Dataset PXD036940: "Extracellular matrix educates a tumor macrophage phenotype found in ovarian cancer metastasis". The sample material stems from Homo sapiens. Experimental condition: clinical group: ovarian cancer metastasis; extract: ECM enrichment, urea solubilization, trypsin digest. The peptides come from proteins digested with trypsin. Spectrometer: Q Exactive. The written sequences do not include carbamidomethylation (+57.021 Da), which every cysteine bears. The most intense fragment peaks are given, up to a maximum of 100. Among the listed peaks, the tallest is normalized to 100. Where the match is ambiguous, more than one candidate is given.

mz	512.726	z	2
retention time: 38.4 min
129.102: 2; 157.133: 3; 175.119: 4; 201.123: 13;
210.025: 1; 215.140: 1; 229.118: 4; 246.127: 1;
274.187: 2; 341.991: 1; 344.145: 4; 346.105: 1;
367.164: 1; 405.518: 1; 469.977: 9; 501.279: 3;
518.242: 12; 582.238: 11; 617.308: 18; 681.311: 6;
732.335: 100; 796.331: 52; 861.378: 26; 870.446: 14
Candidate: VEDVMM[Oxidation]ER
Conf.: 55%
Runners-up: VEDVM[Oxidation]MER (40%)
Protein: Laminin subunit beta-1 (LAMB1, P07942) | Species: Homo sapiens
What each peak is (top candidate):
| m/z | ion |
|---|---|
| 175.119 | y1 |
| 582.238 | y4 |
| 681.311 | y5 |
| 796.331 | y6 |
| 229.118 | b2 |
| 344.145 | b3 |
| 518.242 | y4-CH4SO |
| 617.308 | y5-CH4SO |
| 732.335 | y6-CH4SO |
| 861.378 | y7-CH4SO |
| 201.123 | a2 |